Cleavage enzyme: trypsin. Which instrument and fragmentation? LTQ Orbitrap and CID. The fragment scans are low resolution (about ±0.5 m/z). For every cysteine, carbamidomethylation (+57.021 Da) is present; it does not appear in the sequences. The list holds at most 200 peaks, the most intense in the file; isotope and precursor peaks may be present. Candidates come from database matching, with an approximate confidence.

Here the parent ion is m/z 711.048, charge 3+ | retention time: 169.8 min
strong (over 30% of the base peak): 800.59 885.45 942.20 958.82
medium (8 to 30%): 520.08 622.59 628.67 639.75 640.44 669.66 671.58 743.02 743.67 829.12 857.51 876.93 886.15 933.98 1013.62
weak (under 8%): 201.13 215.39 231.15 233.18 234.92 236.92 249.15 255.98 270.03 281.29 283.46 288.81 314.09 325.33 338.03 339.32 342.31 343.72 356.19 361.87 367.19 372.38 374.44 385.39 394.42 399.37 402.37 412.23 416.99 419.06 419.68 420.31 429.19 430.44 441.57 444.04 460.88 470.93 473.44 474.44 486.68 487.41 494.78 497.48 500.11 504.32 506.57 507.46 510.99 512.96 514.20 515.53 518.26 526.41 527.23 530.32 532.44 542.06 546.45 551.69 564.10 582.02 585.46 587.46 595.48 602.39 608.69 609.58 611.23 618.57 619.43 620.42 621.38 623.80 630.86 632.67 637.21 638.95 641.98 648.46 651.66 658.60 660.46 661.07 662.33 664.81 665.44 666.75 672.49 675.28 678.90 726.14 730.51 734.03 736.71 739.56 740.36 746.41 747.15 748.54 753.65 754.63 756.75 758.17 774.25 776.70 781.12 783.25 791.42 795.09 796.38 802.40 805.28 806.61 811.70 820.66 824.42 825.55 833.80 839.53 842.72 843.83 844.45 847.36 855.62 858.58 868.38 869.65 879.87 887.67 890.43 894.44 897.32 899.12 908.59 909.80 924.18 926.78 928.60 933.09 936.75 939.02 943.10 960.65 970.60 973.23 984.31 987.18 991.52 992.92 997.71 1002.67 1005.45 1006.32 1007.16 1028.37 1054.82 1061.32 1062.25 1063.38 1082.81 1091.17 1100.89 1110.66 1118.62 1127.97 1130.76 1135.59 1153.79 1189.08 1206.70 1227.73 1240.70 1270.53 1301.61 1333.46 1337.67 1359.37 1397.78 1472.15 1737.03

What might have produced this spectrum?
FTLGLDFPNLPYLIDGAHK
Match probability: 0.99
Also possible: none close

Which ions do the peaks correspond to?
y4+: 412.23
y5+: 527.23
y6+: 640.44
y9+: 1013.62
y9++: 507.46
y12+: 1337.67
y12++: 669.66
y13++: 743.02
y14++: 800.59
y16++: 885.45
y17++: 942.20
y17+++: 628.67
b5+: 532.44
b9+: 1005.45
b10+: 1118.62
b2-H2O+: 231.15
y16-NH3++ or y16-H2O++: 876.93
b9+ 13C: 1006.32

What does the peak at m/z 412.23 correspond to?
The peak at m/z 412.23 comes from y4+, that is, the last 4 residues (GAHK), charge 1+.